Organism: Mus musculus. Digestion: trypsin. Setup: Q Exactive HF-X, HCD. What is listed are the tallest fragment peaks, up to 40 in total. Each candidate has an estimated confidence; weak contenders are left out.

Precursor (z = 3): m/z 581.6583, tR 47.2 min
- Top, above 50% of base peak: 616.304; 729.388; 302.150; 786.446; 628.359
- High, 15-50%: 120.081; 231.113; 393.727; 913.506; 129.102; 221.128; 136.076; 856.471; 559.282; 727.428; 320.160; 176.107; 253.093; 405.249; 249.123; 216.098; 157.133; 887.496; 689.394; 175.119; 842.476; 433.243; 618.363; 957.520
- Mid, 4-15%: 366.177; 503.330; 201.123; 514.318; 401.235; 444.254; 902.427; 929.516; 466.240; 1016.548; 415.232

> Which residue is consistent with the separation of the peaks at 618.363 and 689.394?
That is a gap of 71.031, so it matches alanine (A) (residue mass 71.037).

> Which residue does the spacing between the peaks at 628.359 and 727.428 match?
Difference 99.069, in line with valine (V) (residue mass 99.068).

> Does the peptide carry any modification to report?
No, there is none to report.

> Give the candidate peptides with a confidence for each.
#1 RMLLNVETPADVTRK	0.99

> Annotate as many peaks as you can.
{"129.10": "y1-H2O", "201.12": "b3++", "393.73": "y7++", "401.24": "b3", "444.25": "y8++", "503.33": "y4", "514.32": "b4", "618.36": "y5", "628.36": "b5", "689.39": "y6", "727.43": "b6", "786.45": "y7", "856.47": "b7", "887.50": "y8", "957.52": "b8", "1016.55": "y9"}
Further peaks fit a co-eluting peptide: FTAIIGPNGSGK (2+), giving b2 249.12, b3 320.16, b4 433.24, y6 559.28, y7 616.30, y8 729.39, y9 842.48, y10 913.51